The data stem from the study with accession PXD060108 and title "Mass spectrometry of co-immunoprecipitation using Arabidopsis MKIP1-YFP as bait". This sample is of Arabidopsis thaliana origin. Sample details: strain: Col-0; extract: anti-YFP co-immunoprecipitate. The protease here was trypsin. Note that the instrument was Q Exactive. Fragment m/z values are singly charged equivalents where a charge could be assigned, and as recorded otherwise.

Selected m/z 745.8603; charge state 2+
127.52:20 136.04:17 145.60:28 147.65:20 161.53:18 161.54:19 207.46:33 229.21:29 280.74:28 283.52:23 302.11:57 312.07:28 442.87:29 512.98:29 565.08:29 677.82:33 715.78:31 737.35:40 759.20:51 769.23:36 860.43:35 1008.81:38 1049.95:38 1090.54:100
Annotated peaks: 302.11 b2, 737.35 p-NH3^2, 860.43 y6, 1090.54 y8
Putative peptide: WDVMVDLFFYR
Estimated confidence: 0.90
Mods: none; Formula: C73H99N15O17S; Calculated mass: 1489.7064 Da; Precursor mass error: -0.2 ppm; Intensity explained: 29%; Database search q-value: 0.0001